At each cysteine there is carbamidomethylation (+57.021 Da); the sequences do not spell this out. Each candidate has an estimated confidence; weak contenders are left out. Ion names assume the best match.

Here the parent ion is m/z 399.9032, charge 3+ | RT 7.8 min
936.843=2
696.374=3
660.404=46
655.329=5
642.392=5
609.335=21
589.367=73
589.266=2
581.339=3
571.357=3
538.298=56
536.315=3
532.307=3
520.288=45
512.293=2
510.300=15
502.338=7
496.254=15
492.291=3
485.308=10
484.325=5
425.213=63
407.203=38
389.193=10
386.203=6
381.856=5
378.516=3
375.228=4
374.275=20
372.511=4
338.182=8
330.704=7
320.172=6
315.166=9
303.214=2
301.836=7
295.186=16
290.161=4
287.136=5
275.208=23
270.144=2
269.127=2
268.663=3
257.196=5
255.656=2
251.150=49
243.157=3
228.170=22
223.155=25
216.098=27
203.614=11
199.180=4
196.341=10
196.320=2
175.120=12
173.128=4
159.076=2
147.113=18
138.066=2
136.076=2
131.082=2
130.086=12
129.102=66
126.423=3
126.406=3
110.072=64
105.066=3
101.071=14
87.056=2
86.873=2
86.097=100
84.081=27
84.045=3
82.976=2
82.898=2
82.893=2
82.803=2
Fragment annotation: y1 +K (147.11), y2 +K (275.21), y3 +V (374.28), y4 +Q (502.34), y5 +S (589.37), y5^2 (295.19), y6 +A (660.40), y6^2 (330.70), b2 +HL (251.15), b3 +S (338.18), b4 +S (425.21), b5 +L (538.30), b6 +A (609.34), b7 +S (696.37), y1-H2O (129.10), y1-NH3 (130.09), y2-H2O (257.20), y4-H2O (484.33), y4-NH3 (485.31), y4-NH3^2 (243.16), y5-H2O (571.36), y6-H2O (642.39), b3-H2O (320.17), b4-H2O (407.20), b5-H2O (520.29), a2 (223.16), a5 (510.30), a6 (581.34), AS-CO internal (131.08), AS internal (159.08), SQ internal (216.10), VK internal (228.17), ASQ internal (287.14), SQV internal (315.17), ASQV internal (386.20), Imm-Q-NH3 (84.05), Imm-K-NH3 (84.08), Imm-L/I (86.10), Imm-Q (101.07), Imm-H (110.07)
Proposed sequence: HLSSLASQVKK (0.99)
Mods: none
Molecular formula: C52H92N16O16
Monoisotopic mass: 1196.6877 Da
Share of listed intensity explained: 86%
Backbone bonds with an ion: 9 of 10
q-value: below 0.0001
From protein: Uncharacterized protein (SMACR_04858, A0A8S9A0I2)
Position in protein: 43-53

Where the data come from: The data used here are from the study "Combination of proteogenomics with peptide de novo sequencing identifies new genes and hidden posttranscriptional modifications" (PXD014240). The sample is from Sordaria macrospora. Sample details: strain: R19027 (wild type); genotype: wild type; genome: PRJNA391581; material: mycelium; time: 7 days; medium: BMM liquid medium; method: trypsin digestion, pH 8. Digestion: trypsin.